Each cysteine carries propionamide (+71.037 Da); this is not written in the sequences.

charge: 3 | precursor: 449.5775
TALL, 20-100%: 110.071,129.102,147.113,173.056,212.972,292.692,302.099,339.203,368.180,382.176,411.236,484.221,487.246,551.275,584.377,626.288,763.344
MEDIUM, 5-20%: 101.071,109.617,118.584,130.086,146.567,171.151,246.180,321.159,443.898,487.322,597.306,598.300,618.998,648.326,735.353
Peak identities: {"147.113": "y1 +K", "246.180": "y2 +V", "487.322": "y4 +LQ", "584.377": "y5 +P", "292.692": "y5(2+)", "411.236": "y10(3+)", "626.288": "b5", "763.344": "b6 +H", "382.176": "b6(2+)", "487.246": "b8(2+) +PL", "551.275": "b9(2+) +Q", "129.102": "y1-H2O", "130.086": "y1-NH3", "735.353": "a6", "443.898": "parent-NH3(3+)", "339.203": "internal PLQ", "101.071": "Imm-Q", "110.071": "Imm-H"}
Best candidate: DERPQHPLQVK, 0.99
Formula: C58H95N19O18; Calculated mass: 1345.7102 Da; Share of listed intensity explained: 68%; Bond coverage: 7 of 10; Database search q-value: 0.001; Protein's organism: Bos taurus; Observed mass: 1345.711 Da

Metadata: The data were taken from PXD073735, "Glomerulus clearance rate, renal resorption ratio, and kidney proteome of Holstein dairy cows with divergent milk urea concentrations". The sample is from Bos taurus. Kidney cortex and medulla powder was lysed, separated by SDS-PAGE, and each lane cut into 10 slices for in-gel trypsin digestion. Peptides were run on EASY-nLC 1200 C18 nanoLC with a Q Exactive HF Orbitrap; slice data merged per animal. The sample was digested using trypsin. The peptides were measured on Q Exactive HF.